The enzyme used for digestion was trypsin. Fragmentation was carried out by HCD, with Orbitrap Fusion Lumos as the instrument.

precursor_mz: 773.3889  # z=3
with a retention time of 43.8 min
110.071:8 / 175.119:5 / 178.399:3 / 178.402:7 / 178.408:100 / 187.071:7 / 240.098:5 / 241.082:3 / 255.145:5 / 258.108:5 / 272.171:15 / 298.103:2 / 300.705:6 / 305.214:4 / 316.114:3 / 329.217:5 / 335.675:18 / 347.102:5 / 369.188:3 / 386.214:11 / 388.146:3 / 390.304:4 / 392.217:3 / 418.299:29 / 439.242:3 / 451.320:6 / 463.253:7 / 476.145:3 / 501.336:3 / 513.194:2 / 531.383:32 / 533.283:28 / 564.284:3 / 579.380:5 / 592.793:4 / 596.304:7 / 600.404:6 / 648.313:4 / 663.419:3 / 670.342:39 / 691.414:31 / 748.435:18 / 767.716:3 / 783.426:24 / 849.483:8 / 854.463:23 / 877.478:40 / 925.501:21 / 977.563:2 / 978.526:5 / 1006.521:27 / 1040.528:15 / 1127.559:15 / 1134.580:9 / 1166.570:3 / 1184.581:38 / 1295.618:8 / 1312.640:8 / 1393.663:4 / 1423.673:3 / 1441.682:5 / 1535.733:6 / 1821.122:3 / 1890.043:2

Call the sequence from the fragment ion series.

With m/z 773.3889 and charge 3+, the precursor has a neutral mass of 2317.145 Da.

With water plus a proton (19.018) as the starting point, the y ladder from the C-terminus reads:
y1 175.119: +156.101 = R
y2 272.171: +97.052 = P
y3 386.214: +114.043 = N
y4 533.283: +147.069 = F
y5 670.342: +137.059 = H
y6 783.426: +113.084 = L/I
y7 854.463: +71.037 = A
y8 925.501: +71.038 = A
y9 1040.528: +115.027 = D
y10 1127.559: +87.031 = S
y11 1184.581: +57.022 = G
y12 1312.640: +128.059 = Q
y13 1441.682: +129.042 = E
Remainder from the last y ion to MH+: 876.47 = a gap that this step does not resolve

The b series goes from the N-terminus, and its starting value is a proton (1.007):
b1 418.299: +417.292 = L/I with the terminal +304.21
b2 531.383: +113.084 = L/I
b3 691.414: +160.031 = C(+57.02)
b4 748.435: +57.021 = G
b5 877.478: +129.043 = E
b6 1006.521: +129.043 = E
b7 1134.580: +128.059 = Q
b ion 1393.663: +259.083 = perhaps C(+57.02) + V, or M + Q (order unknown)
b ion 1535.733: +142.070 = possibly A + A

The assignment is (tmtpro)-LLC(cam)GEEQGSDAALHFNPR, and calculation gives its mass as 2317.145 Da. Telling L from I takes more than these masses.

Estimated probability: 99%
Matched peaks: 877.478 [b5], 670.342 [y5], 1184.581 [y11], 531.383 [b2], 691.414 [b3], 418.299 [b1], 533.283 [y4], 1006.521 [b6], 783.426 [y6], 854.463 [y7], 925.501 [y8], 748.435 [b4], 335.675 [y5^2+], 1040.528 [y9], 272.171 [y2], 1127.559 [y10], 386.214 [y3], 1134.580 [b7], 110.071 [imm H], 1295.618 [y12-17], 849.483 [a5], 1312.640 [y12], 187.071 [GE internal], 463.253 [y8^2+], 1535.733 [b12], 1441.682 [y13], 240.098 [EQ-18 internal], 175.119 [y1], 255.145 [y2-17], 347.102 [C(cam)GE internal], 258.108 [EQ internal], 978.526 [a6], 390.304 [a1], 648.313 [y12-17^2+], 1393.663 [b10], 592.793 [y11^2+], 305.214 [whole tag], 1166.570 [y11-18], 476.145 [C(cam)GEE internal], 564.284 [y10^2+], 392.217 [y6^2+], 663.419 [a3], 767.716 [precursor-17^3+], 388.146 [QGSD internal], 1423.673 [y13-18], 369.188 [y3-17], 316.114 [GEE internal], 298.103 [GEE-18 internal]